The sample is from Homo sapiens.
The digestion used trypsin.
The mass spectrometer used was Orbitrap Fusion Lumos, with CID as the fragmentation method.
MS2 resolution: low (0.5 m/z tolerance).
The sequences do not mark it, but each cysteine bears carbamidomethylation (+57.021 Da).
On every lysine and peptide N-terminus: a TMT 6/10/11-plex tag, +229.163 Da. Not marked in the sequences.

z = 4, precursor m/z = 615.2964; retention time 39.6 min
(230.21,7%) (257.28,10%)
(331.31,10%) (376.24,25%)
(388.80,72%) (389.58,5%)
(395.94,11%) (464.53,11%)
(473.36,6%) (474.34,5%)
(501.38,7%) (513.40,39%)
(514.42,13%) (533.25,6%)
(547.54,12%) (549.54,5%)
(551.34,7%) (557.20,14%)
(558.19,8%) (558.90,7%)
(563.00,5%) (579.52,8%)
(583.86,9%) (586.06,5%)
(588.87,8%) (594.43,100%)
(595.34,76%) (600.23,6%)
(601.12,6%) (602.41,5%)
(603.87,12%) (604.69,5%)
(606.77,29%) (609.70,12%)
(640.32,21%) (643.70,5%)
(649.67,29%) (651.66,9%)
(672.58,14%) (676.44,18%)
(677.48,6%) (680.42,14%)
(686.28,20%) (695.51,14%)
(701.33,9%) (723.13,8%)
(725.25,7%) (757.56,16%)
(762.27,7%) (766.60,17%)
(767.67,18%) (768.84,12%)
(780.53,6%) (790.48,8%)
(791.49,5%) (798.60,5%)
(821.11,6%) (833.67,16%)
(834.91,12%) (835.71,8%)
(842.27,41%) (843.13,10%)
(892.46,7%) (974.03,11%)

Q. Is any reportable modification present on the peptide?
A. No.

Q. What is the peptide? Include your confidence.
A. CRDDSFFGETSHNYHK, 99%

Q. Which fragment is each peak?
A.
257.28	y2++
331.31	b3++
376.24	y1+
388.80	b4++
395.94	y4++
464.53	y5++
513.40	y2+
514.42	y2+ isotope
557.20	b12+++
651.66	y9++
672.58	b9++
676.44	y3+
677.48	y3+ isotope
723.13	b10++
757.56	b11-H2O++
766.60	b11++
790.48	y4+
798.60	y11++
842.27	y12++

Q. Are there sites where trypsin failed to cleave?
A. 1 (after R2).

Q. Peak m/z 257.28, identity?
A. The signal at m/z 257.28 is annotated y2++: the last 2 residues (HK), charge 2+.